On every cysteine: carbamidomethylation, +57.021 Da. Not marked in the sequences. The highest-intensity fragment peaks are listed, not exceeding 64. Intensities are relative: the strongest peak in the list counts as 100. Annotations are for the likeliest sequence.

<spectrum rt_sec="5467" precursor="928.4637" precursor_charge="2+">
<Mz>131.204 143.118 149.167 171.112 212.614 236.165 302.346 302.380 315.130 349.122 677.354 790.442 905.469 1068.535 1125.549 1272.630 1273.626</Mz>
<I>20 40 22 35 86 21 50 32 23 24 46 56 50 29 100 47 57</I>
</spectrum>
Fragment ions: 677.354 (y7); 790.442 (y8); 905.469 (y9); 1068.535 (y10); 1125.549 (y11); 1272.630 (y12); 171.112 (b2); 143.118 (a2); 315.130 (internal GGAE); 1273.626 (y12 iso1)
Suggested sequence: GIVGGAEFGYDISAGSISR [90%]
Molecular formula: C81H126N22O28 | Monoisotopic mass: 1854.9112 Da | Intensity explained: 65% | Bond coverage: 7 of 18 | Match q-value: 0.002 | Protein's organism: Saccharomyces cerevisiae | Neutral mass: 1854.913 Da | Specificity: one end was not made by the enzyme | Order taken from the database: G1-I2, V3-E7, S13-R19

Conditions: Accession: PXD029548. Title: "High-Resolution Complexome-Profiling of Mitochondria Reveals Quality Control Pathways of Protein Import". Material from Saccharomyces cerevisiae was analysed. Sample details: material: isolated mitochondria; extract: digitonin-solubilised protein complexes, blue native gel slice; fraction: gel slice 113. Proteins were subjected to digestion with trypsin. Recorded on Orbitrap Exploris 480.